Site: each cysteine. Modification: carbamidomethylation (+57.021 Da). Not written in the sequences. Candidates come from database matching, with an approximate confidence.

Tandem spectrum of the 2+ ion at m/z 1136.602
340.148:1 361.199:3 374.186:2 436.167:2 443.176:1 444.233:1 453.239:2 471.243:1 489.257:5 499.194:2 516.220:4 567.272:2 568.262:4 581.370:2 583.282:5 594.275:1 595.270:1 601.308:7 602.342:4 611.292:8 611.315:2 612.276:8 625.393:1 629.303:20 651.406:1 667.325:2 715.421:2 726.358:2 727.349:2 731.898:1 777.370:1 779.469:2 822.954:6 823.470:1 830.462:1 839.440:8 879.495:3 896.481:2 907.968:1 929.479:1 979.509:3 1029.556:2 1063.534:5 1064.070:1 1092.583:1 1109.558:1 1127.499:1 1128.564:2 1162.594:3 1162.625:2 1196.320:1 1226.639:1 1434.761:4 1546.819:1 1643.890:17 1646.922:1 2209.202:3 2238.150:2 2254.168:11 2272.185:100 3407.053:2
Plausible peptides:
1. SAGWNIPIGTLVSM(ox)NLIQWR, probability 99%
Modified residues: oxidation on M14 | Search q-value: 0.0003
Peaks accounted for:
361.199,y2
471.243,y3-H2O
489.257,y3
499.194,b5-NH3
516.220,b5
601.308,a6
602.342,y4
611.292,b6-H2O
612.276,b6-NH3
629.303,b6
715.421,y5
726.358,b7
839.440,b8
979.509,b10-H2O
1063.534,y8
1092.583,b11-H2O
1162.594,y9
1643.890,y14
2272.185,precursor

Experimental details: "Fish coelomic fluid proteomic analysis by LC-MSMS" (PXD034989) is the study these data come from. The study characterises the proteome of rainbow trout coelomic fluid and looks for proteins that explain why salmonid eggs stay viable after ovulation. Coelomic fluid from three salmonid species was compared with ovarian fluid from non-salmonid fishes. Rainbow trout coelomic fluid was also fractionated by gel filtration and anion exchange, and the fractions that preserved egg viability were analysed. Digest: trypsin. Acquired on timsTOF Pro.